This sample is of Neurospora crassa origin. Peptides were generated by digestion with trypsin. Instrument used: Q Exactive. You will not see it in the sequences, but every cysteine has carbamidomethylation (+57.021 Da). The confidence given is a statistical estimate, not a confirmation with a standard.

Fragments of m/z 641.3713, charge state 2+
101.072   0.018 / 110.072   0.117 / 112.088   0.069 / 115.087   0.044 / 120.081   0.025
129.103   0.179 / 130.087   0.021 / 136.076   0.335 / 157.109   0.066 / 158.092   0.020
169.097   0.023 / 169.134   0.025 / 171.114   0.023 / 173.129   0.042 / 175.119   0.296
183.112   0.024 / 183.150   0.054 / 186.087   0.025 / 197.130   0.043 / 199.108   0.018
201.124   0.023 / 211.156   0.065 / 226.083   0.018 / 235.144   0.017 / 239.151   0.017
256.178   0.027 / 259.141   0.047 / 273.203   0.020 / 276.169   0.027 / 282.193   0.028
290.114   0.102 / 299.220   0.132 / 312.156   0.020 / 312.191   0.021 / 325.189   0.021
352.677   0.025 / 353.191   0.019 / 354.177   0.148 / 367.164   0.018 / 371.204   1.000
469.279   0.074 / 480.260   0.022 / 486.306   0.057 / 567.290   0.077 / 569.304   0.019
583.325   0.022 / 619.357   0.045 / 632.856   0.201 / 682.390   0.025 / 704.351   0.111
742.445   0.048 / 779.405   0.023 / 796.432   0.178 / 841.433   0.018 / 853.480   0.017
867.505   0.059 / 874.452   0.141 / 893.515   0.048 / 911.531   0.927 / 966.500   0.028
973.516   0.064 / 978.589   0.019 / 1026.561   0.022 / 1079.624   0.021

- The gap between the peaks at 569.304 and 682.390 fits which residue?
  Gap of 113.086 observed, consistent with residue mass 113.084 for leucine or isoleucine (L/I).

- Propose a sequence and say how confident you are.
  RVDPTLNPITR - 0.90

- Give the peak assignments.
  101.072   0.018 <none> / 110.072   0.117 <none> / 112.088   0.069 <imm R-NH3> / 115.087   0.044 <none> / 120.081   0.025 <none>
129.103   0.179 <none> / 130.087   0.021 <none> / 136.076   0.335 <none> / 157.109   0.066 <y1-H2O> / 158.092   0.020 <y1-NH3>
169.097   0.023 <none> / 169.134   0.025 <none> / 171.114   0.023 <int. PT-CO> / 173.129   0.042 <none> / 175.119   0.296 <y1>
183.112   0.024 <none> / 183.150   0.054 <none> / 186.087   0.025 <none> / 197.130   0.043 <none> / 199.108   0.018 <int. PT>
201.124   0.023 <none> / 211.156   0.065 <none> / 226.083   0.018 <none> / 235.144   0.017 <none> / 239.151   0.017 <b2-NH3>
256.178   0.027 <b2> / 259.141   0.047 <y2-NH3> / 273.203   0.020 <none> / 276.169   0.027 <y2> / 282.193   0.028 <none>
290.114   0.102 <none> / 299.220   0.132 <none> / 312.156   0.020 <int. VDP> / 312.191   0.021 <int. PTL> / 325.189   0.021 <int. LNP>
352.677   0.025 <none> / 353.191   0.019 <b3-H2O> / 354.177   0.148 <b3-NH3> / 367.164   0.018 <none> / 371.204   1.000 <b3>
469.279   0.074 <y4-NH3> / 480.260   0.022 <none> / 486.306   0.057 <y4> / 567.290   0.077 <none> / 569.304   0.019 <b5>
583.325   0.022 <y5-NH3> / 619.357   0.045 <none> / 632.856   0.201 <precursor-NH3++> / 682.390   0.025 <b6> / 704.351   0.111 <none>
742.445   0.048 <none> / 779.405   0.023 <b7-NH3> / 796.432   0.178 <b7> / 841.433   0.018 <none> / 853.480   0.017 <none>
867.505   0.059 <none> / 874.452   0.141 <none> / 893.515   0.048 <y8-H2O> / 911.531   0.927 <y8> / 966.500   0.028 <none>
973.516   0.064 <none> / 978.589   0.019 <none> / 1026.561   0.022 <y9> / 1079.624   0.021 <none>

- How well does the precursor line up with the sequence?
  The theoretical value, m/z 641.3673, yields a relative error of +6.2 ppm.

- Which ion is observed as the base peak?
  The identity of the m/z 371.204 peak is b3: the first 3 residues (RVD), charge 1+.

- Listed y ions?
  y1, y2, y4, y8 and y9.